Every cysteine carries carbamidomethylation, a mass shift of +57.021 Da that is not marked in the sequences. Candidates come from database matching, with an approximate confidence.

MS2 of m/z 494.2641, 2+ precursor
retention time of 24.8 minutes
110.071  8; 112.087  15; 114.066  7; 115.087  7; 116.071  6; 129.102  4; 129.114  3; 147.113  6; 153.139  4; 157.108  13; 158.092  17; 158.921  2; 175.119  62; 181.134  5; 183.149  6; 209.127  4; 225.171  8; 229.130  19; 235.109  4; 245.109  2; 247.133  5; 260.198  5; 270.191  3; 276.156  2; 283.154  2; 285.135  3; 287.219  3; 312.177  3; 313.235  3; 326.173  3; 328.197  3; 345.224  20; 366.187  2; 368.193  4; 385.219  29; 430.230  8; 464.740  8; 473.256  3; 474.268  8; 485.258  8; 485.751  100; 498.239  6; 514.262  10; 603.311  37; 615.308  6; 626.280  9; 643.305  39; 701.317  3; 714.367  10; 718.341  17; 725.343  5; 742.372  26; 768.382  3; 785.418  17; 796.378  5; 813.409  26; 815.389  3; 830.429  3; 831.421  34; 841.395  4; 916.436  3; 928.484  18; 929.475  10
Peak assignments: y1 +R = 175.12, y3 +VA = 345.22, y4 +E = 474.27, y5 +E = 603.31, y6 +D = 718.34, y7 +L = 831.42, b2 +RL = 270.19, b3 +D = 385.22, b4 +E = 514.26, b5 +E = 643.31, b6 +V = 742.37, b7 +A = 813.41, y1-H2O = 157.11, y1-NH3 = 158.09, y2-NH3 = 229.13, y3-NH3 = 328.20, y6-NH3 = 701.32, b3-NH3 = 368.19, b5-NH3 = 626.28, b6-NH3 = 725.34, b7-NH3 = 796.38, a1 = 129.11, a5 = 615.31, a7 = 785.42, prec-H2O++ = 485.26, prec-NH3++ = 485.75, imm. R-NH3 = 112.09
Shortlist:
* RLDEEVAR	0.99
Chemical formula: C40H70N14O15
Precursor mass error: -0.9 ppm
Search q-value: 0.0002
Residues the ladder does not order: none

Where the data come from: Species in the dataset: Ramazzottius varieornatus and Hypsibius exemplaris. Sample conditions: material: storage cells; treatment: starved 48 h. The proteins were cleaved with trypsin. Setup: Orbitrap Exploris 480, HCD.